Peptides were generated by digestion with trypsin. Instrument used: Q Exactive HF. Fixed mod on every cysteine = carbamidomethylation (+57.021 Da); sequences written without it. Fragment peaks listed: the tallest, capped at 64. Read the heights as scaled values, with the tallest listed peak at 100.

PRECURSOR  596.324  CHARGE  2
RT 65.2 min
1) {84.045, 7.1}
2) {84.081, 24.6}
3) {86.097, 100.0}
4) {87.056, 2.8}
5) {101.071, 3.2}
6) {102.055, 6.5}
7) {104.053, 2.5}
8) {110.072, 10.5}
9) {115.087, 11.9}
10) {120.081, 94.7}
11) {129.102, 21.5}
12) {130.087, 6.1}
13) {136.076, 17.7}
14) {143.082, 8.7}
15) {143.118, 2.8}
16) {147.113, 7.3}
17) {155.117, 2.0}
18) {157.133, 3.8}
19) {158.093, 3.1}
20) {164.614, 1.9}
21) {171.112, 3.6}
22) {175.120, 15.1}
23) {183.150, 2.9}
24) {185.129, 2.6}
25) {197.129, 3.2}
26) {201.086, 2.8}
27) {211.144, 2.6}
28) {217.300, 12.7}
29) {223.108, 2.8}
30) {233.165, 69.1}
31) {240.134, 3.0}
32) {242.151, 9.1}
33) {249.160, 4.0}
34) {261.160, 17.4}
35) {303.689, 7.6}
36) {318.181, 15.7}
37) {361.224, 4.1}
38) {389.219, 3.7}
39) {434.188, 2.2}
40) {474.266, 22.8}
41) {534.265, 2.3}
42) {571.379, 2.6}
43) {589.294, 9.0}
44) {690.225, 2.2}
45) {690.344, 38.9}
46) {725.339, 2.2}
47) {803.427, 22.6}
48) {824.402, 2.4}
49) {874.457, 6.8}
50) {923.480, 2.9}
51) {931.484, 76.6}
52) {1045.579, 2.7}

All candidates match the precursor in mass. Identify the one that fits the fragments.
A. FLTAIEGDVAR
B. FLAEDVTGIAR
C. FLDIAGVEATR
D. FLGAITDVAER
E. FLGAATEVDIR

The answer is D. How many b and y ions match? 3 for A, 3 for B, 3 for C, 10 for D and 8 for E.

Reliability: 99%
Labelled peaks: Imm-L/I 86.10; Imm-F 120.08; y_9 931.48; a_2 233.17; y_6 690.34; y_4 474.27; y_7 803.43; b_2 261.16; b_3 318.18; y_1 175.12; internal-LGA 242.15; y_5 589.29; Imm-E-H2O 84.05; y_8 874.46; Imm-E 102.06; a_4 361.22; internal-AI-CO 157.13; b_4 389.22; internal-LG 171.11; y_1-NH3 158.09; internal-LG-CO 143.12; internal-AE 201.09; internal-AI 185.13